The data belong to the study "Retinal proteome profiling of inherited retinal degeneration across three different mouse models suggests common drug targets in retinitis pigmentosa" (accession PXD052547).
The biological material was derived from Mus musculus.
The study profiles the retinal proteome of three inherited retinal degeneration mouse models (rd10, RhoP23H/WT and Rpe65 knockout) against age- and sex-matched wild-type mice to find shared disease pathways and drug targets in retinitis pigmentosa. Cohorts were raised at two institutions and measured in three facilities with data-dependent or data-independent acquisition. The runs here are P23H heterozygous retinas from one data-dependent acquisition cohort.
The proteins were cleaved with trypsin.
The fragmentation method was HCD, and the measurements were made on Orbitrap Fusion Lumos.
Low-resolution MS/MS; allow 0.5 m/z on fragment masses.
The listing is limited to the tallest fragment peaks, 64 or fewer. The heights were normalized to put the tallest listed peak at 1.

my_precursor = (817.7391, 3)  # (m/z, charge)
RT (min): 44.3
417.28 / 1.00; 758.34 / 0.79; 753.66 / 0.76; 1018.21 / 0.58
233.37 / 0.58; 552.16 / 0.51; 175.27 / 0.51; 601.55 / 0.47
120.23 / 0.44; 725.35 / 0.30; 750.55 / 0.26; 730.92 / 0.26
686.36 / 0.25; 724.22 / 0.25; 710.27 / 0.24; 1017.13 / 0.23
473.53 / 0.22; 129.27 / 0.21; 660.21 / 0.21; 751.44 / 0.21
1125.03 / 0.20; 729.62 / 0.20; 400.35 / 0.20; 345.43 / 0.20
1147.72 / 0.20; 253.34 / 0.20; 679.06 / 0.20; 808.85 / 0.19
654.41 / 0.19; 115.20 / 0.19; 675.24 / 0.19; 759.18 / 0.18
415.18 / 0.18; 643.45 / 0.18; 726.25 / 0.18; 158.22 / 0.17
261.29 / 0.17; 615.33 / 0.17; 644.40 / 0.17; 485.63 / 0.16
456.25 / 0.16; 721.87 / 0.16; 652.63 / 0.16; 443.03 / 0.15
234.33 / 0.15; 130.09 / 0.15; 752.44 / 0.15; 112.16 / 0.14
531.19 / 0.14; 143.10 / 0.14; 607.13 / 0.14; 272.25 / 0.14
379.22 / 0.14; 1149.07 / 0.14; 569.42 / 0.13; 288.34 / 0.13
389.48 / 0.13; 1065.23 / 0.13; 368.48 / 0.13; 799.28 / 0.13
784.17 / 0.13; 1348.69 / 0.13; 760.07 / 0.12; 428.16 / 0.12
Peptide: FLRPEDSTRPSC[Carbamidomethyl]FQQQQGLR at M+1 (prob. 75%); alternatively FLRPEDSTRPSC[Carbamidomethyl]FQ[Deamidated]QQQGLR (prob. 5%)
Observed mass: 2450.195 Da (M+1 peak)
Peak identities (first sequence): b3 (417.28), a2 (233.37), b9++ (552.16), y1 (175.27), y5 (601.55), immonium F (120.23), y18+++ (730.92), b12++ (724.22), y4 (473.53), y6 (729.62), y3 (345.43), y9-NH3 (1147.72), y17+++ (679.06), y11++ (675.24), b5 (643.45), b2 (261.29), y2 (288.34), a3 (389.48), y11 (1348.69)